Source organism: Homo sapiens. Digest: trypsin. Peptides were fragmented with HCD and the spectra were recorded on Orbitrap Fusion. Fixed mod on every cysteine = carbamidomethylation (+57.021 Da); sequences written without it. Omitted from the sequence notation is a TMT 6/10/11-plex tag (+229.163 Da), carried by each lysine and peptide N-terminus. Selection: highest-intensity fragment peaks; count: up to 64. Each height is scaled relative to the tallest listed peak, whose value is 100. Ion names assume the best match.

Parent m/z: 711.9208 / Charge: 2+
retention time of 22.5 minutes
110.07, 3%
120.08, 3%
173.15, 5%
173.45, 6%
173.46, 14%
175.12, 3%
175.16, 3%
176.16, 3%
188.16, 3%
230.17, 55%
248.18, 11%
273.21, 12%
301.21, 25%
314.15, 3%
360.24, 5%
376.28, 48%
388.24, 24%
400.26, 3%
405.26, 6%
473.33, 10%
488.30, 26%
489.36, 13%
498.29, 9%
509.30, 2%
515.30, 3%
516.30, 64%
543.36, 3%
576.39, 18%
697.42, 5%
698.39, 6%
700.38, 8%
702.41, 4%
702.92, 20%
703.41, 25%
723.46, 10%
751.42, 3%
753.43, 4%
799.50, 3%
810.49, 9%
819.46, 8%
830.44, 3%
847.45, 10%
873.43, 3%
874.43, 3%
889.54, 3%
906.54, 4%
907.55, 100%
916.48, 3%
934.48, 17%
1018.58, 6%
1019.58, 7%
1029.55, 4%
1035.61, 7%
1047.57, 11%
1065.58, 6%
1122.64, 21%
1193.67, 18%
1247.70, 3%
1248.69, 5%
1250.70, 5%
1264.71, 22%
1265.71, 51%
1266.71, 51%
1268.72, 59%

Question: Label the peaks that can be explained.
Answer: y1 +K at 376.28 | y2 +I at 489.36 | y3 +S at 576.39 | y4 +F at 723.46 | y5 +S at 810.49 | y6 +P at 907.55 | y7 +Q at 1035.61 | y8 +S at 1122.64 | b1 +A at 301.21 | b2 +S at 388.24 | b3 +Q at 516.30 | b5 +PS at 700.38 | b6 +F at 847.45 | b7 +S at 934.48 | b8 +I at 1047.57 | y6-H2O at 889.54 | y7-NH3 at 1018.58 | y7-H2O++ at 509.30 | b3-H2O at 498.29 | b7-H2O at 916.48 | b8-H2O at 1029.55 | a1 at 273.21 | a2 at 360.24 | a3 at 488.30 | a6 at 819.46 | a8 at 1019.58 | precursor-H2O++ at 702.92 | precursor-NH3++ at 703.41 | Imm-F at 120.08 | cleaved tag at 230.17

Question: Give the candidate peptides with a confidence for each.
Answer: {"ASQPSFSIK": "99%"}

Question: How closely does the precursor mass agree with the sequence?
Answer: The theoretical value, m/z 711.9215, yields a relative error of -1.0 ppm.